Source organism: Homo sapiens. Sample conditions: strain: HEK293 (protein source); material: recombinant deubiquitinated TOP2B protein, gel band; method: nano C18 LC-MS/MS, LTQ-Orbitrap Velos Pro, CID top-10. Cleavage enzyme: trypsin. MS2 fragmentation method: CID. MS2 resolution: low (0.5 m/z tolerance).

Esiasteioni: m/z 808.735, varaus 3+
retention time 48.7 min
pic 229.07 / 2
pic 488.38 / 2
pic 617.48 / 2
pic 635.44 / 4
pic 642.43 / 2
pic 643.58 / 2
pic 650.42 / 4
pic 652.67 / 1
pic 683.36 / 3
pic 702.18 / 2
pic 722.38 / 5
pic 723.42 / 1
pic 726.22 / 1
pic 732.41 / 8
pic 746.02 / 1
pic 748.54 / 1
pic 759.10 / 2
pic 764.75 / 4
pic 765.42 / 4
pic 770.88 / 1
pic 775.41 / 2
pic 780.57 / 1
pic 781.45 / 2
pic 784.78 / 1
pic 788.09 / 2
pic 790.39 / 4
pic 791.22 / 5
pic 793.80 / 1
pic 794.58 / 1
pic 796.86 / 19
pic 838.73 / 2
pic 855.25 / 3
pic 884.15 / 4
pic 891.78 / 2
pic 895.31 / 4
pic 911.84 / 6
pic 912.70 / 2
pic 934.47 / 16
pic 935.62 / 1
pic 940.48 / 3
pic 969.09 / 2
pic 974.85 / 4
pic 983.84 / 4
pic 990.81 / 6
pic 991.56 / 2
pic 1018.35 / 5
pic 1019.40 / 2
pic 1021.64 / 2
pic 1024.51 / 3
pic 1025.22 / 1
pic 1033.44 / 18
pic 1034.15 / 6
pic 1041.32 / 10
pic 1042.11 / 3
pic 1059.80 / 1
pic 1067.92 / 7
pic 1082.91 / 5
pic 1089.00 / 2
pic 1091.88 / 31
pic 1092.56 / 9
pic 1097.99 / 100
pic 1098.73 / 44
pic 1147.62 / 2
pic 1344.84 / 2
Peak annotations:
635.44 → y5
765.42 → b15-H2O++
790.39 → y14-H2O++
895.31 → b17++
934.47 → y8
935.62 → y8 13C
1021.64 → y9
ID: GTIQELGQN(deam)QYAVSGEIFVVDR, probability 25% or GTIQELGQ(deam)NQYAVSGEIFVVDR, probability 20% or GTIQELGQNQ(deam)YAVSGEIFVVDR, probability 20% or GTIQ(deam)ELGQNQYAVSGEIFVVDR, probability 20%
These differ only in where the modification sits.